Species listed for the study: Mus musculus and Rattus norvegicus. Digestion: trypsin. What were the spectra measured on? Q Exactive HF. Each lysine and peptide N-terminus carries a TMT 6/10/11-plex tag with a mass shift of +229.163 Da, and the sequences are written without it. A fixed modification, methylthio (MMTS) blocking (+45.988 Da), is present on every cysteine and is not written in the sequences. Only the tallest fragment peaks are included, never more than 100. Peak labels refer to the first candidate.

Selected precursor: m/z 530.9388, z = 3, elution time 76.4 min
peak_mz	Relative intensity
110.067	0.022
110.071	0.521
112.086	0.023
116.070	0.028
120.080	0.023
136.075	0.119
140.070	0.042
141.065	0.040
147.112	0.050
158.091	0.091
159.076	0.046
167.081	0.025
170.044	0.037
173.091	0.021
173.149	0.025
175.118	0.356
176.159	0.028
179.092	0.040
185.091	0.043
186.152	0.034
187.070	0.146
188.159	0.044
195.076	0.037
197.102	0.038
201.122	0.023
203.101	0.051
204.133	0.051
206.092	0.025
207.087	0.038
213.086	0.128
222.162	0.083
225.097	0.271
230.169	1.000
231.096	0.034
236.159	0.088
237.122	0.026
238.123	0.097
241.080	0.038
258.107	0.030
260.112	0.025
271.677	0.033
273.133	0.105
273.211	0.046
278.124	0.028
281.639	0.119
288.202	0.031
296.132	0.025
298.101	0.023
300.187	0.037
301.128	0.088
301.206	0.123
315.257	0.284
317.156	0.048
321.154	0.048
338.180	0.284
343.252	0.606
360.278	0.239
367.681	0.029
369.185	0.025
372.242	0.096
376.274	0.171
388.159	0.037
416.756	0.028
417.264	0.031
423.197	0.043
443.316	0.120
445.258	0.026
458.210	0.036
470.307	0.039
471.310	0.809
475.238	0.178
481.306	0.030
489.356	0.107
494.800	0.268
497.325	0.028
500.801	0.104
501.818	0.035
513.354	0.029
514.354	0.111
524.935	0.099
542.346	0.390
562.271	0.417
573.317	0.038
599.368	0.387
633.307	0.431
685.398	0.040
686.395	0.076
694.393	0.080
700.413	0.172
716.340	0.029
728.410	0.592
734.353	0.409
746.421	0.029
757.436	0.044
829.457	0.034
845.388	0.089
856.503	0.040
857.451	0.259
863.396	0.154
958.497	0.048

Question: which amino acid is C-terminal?
R = arginine.

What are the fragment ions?
175.118: y1
338.180: y2
475.238: y3
238.123: y3²⁺
562.271: y4
281.639: y4²⁺
633.307: y5
317.156: y5²⁺
734.353: y6
367.681: y6²⁺
863.396: y7
343.252: b1
471.310: b2
542.346: b3
599.368: b4
728.410: b5
857.451: b6
958.497: b7
158.091: y1-NH3
321.154: y2-NH3
458.210: y3-NH3
716.340: y6-H2O
845.388: y7-H2O
423.197: y7-H2O²⁺
315.257: a1
443.316: a2
514.354: a3
700.413: a5
829.457: a6
524.935: precursor-H2O³⁺
141.065: AS-H2O internal
159.076: AS internal
173.091: TA internal
187.070: GE internal
197.102: SH-CO internal
203.101: ET-CO internal
207.087: SH-H2O internal
213.086: ET-H2O internal
225.097: SH internal
231.096: ET internal
258.107: AGE internal
273.133: HY-CO internal
278.124: ASH-H2O internal
296.132: ASH internal
301.128: HY internal
388.159: SHY internal
110.071: H immonium
112.086: R-NH3 immonium
136.075: Y immonium
230.169: cleaved tag

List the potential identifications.
LQAGEETASHYR
Conf.: 99%

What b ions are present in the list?
b1, b2, b3, b4, b5, b6 and b7.

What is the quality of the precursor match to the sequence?
Calc. m/z 530.9406, error -3.5 ppm.

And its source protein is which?
Neurochondrin (Ncdn, Q9Z0E0, Mus musculus), residues 707 to 718 (other genes whose proteins hold it: 1).

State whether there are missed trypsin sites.
Zero.